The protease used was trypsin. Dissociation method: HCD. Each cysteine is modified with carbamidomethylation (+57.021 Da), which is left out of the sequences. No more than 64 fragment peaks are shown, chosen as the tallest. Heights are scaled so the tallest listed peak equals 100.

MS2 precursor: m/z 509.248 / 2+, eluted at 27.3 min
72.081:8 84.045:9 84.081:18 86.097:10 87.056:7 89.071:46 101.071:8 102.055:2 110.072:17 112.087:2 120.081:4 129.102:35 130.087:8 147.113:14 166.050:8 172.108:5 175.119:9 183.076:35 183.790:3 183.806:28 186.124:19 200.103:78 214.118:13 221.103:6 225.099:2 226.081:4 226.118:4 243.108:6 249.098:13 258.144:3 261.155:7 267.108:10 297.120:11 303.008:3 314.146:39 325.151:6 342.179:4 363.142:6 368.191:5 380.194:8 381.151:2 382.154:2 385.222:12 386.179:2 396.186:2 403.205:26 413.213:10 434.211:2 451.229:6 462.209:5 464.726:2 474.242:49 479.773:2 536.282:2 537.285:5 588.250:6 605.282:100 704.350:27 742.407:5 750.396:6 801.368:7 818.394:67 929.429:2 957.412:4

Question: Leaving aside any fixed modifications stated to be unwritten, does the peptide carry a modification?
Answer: Modifications to report: none.

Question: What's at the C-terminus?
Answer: Residue: arginine (R).

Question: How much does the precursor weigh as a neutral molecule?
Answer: The neutral mass is 1016.481 Da, from (m/z − 1.00728) × 2.

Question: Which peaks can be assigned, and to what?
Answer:
175.119 → y1 +R
403.205 → y4 +GNG
474.242 → y5 +A
605.282 → y6 +M
704.350 → y7 +V
818.394 → y8 +N
200.103 → b2 +AQ
314.146 → b3 +N
413.213 → b4 +V
386.179 → y4-17
588.250 → y6-17
801.368 → y8-17
929.429 → y9-17
183.076 → b2-17
297.120 → b3-17
396.186 → b4-17
172.108 → a2
385.222 → a4
186.124 → NV-28 internal
214.118 → NV internal
243.108 → QN internal
342.179 → QNV internal
72.081 → imm. V
84.045 → imm. Q-17
87.056 → imm. N
101.071 → imm. Q
112.087 → imm. R-17

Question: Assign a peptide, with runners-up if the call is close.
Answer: AQNVMAGNGR (confidence 0.99)